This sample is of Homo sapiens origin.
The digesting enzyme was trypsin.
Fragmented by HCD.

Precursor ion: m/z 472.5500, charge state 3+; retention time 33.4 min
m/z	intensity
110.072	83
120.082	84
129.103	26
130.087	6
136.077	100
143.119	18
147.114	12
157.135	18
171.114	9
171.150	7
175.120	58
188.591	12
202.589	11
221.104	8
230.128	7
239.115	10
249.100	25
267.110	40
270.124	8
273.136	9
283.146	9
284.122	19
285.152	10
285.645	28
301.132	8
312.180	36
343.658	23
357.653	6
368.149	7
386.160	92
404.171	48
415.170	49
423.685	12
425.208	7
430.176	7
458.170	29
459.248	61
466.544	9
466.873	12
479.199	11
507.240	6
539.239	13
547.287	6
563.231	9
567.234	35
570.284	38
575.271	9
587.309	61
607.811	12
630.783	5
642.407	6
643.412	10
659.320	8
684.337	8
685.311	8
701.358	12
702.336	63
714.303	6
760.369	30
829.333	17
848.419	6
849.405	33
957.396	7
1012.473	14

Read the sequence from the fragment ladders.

Taking the precursor at m/z 472.5500 with its charge of 3+, we get a neutral mass of 1414.628 Da.

We read the y series from the C-terminus, starting from water plus a proton (19.018):
y1 175.120: +156.102 = R
y2 312.180: +137.060 = H
y3 459.248: +147.068 = F
y4 587.309: +128.061 = Q
y5 702.336: +115.027 = a gap consistent with D
y6 849.405: +147.069 = F
y7 1012.473: +163.068 = Y
Spacing between the final y ion and MH+: 403.16 = a stretch that the mass alone does not identify

Beginning at a proton (1.007), read the b ions from the N-terminus:
b2 267.110: +266.103 = a mass that would fit E + H
b3 404.171: +137.061 = H
b4 567.234: +163.063 = Y
b5 714.303: +147.069 = F
b6 829.333: +115.030 = a gap consistent with D
b7 957.396: +128.063 = Q
Last b ion to whole peptide (MH+, less water): 440.23 = a stretch that the mass alone does not identify

Sequence with mass gaps: [266.103 Da]HYF[115.030 Da]QFHR.

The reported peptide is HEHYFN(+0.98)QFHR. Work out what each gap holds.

266.103: HE, 266.102 by calculation
115.030: N(+0.98), 115.027 by calculation
The peptide's calculated mass is 1414.617 Da.

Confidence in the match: 0.99
Annotation: y1 175.120, y2 312.180, y3 459.248, y3^2 230.128, y4 587.309, y5 702.336, y6 849.405, y6^2 425.208, y7 1012.473, y8^2 575.271, b2 267.110, b3 404.171, b3^2 202.589, b4 567.234, b4^2 284.122, b5 714.303, b5^2 357.653, b6 829.333, b6^2 415.170, b7 957.396, b7^2 479.199, y4-17 570.284, y4-17^2 285.645, y5-17 685.311, y9-18^2 630.783, b2-18 249.100, b3-18 386.160, a2 239.115, a4 539.239, precursor-18^3 466.544, precursor-17^3 466.873, internal-HY-28 273.136, internal-HY 301.132, internal-EHY 430.176, internal-HYFN(+0.98) 563.231, imm. H 110.072, imm. F 120.082, imm. Y 136.077